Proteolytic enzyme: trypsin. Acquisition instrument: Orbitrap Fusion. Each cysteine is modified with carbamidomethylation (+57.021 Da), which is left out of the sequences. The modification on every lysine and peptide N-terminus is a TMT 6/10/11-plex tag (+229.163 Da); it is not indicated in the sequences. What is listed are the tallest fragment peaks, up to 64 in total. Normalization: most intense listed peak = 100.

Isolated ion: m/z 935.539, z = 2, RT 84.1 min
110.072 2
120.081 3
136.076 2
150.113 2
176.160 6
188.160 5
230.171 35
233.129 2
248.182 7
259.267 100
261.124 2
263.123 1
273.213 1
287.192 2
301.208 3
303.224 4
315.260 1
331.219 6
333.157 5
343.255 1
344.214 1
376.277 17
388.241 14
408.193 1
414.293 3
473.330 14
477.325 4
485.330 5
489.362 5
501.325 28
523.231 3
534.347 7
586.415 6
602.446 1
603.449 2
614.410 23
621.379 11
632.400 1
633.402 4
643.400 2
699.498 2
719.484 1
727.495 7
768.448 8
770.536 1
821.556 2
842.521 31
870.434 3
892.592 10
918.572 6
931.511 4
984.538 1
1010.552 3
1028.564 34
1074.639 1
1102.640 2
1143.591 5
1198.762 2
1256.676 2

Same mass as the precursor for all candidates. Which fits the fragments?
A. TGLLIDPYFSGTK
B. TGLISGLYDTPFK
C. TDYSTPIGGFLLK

It is A, TGLLIDPYFSGTK.

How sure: high
Ions assigned:
m/z 120.08: imm. F
m/z 136.08: imm. Y
m/z 230.17: tag ion
m/z 233.13: int(PY-CO)
m/z 261.12: int(PY)
m/z 303.22: a1
m/z 331.22: b1
m/z 376.28: y1
m/z 388.24: b2
m/z 408.19: int(PYF)
m/z 473.33: a3
m/z 477.33: y2
m/z 501.33: b3
m/z 534.35: y3
m/z 586.42: a4
m/z 614.41: b4
m/z 621.38: y4
m/z 699.50: a5
m/z 727.50: b5
m/z 768.45: y5
m/z 842.52: b6
m/z 931.51: y6
m/z 1010.55: y7-H2O
m/z 1028.56: y7
m/z 1074.64: a8
m/z 1102.64: b8
m/z 1143.59: y8
m/z 1256.68: y9